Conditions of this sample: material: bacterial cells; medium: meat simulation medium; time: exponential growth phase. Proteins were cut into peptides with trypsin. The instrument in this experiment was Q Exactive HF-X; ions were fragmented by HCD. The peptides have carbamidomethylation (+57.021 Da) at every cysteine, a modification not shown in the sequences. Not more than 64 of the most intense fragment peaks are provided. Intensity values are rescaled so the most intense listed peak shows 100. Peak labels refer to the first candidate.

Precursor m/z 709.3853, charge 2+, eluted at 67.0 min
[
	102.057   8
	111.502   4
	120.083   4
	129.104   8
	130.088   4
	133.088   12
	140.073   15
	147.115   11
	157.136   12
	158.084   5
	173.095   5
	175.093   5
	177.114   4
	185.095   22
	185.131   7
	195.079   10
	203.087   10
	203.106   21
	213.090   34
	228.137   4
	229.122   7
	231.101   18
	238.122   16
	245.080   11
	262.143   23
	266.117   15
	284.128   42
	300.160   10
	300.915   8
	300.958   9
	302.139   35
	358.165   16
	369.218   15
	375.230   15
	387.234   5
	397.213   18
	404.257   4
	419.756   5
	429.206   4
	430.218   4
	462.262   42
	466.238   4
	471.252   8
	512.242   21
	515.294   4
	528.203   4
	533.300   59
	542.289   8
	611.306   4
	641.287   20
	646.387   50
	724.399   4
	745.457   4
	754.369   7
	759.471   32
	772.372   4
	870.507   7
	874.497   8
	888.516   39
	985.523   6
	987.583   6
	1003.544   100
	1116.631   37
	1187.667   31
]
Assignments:
147.12 y1
262.14 y2
375.23 y3
462.26 y4
533.30 y5
646.39 y6
759.47 y7
888.52 y8
1003.54 y9
1116.63 y10
1187.67 y11
231.10 b2
302.14 b3
129.10 y1-H2O
130.09 y1-NH3
515.29 y5-H2O
870.51 y8-H2O
213.09 b2-H2O
284.13 b3-H2O
397.21 b4-H2O
512.24 b5-H2O
641.29 b6-H2O
754.37 b7-H2O
102.06 a1
203.11 a2
157.14 int(AL-CO)
173.10 int(TA)
185.13 int(AL)
229.12 int(LD)
245.08 int(DE)
300.16 int(ALD)
358.17 int(LDE)
429.21 int(ALDE)
471.25 int(LDEL)
Peptide matches:
* ETALDELIASLDK, very strong, 99%
Modified residues: none | Monoisotopic mass: 1416.7348 Da | Precursor error: +15.0 ppm | Intensity explained: 77% | Bond coverage: 11 of 12 | Neutral mass: 1416.756 Da